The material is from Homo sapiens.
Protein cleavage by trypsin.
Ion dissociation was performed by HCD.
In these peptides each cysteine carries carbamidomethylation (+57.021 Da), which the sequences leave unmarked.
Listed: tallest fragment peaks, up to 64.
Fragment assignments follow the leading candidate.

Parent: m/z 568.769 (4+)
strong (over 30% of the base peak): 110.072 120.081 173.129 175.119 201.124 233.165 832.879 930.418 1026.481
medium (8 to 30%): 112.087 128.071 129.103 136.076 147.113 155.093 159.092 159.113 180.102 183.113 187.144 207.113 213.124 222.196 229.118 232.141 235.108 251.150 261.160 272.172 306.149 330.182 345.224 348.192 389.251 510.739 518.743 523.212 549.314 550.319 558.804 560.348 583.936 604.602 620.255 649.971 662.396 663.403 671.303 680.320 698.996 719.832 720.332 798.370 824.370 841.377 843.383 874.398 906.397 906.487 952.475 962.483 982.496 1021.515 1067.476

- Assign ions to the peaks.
  175.12	y1 +R
680.32	y5
843.38	y6 +Y
930.42	y7 +S
1067.48	y8 +H
719.83	y11 2+ +KNE
832.88	y13 2+ +PE
906.40	y14 2+ +M[Oxidation]
604.60	y14 3+
671.30	y16 3+ +SL
720.33	y17 3+ +F
261.16	b2 +IF
348.19	b3 +S
824.37	y13-NH3 2+
874.40	y14-CH4SO 2+
330.18	b3-H2O
233.17	a2
173.13	internal-SL-CO
183.11	internal-SL-H2O
201.12	internal-SL
207.11	internal-FS-CO
235.11	internal-FS
110.07	immonium H
112.09	immonium R-NH3
120.08	immonium F
136.08	immonium Y

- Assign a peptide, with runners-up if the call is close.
  IFSLM[Oxidation]PEKNEHSYCTMIR
Confidence in the match: high
Alternatives: none close